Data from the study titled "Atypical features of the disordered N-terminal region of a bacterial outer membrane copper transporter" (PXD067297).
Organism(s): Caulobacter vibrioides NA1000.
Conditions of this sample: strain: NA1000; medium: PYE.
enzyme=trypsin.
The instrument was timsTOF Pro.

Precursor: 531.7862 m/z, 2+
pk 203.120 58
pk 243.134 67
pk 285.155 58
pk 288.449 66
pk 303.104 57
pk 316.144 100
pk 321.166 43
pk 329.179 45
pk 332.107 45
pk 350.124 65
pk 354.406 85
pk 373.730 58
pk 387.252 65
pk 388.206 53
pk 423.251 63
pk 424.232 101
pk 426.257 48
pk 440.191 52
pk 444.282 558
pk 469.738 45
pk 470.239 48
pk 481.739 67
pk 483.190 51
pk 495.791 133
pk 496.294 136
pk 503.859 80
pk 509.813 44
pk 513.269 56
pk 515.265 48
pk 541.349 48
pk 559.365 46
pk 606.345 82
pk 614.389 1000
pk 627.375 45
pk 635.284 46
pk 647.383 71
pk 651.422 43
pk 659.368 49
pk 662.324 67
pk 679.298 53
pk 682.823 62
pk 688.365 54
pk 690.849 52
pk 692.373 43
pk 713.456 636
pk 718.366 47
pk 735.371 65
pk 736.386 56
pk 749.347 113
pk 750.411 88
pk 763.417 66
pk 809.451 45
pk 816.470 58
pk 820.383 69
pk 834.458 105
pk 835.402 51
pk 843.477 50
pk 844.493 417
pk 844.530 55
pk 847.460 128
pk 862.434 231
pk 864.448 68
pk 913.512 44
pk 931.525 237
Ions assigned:
332.107: b3-H2O
350.124: b3
444.282: y4
614.389: y6
713.456: y7
844.493: y8
913.512: y9-H2O
931.525: y9
Suggested sequence: MSMVGLPLSK - firm
Mods: none
Molecular formula: C46H83N11O13S2
Monoisotopic mass: 1061.5613 Da
Mass error: -3.3 ppm
Explained intensity: 44%
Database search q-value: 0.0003
From protein: Uncharacterized protein (CCNA_02377, A0A0H3CAB0)
Residues: 172-181
Protein's organism: Caulobacter vibrioides
Observed mass: 1061.558 Da
Residues the ladder does not order: G5-L6, P7-K10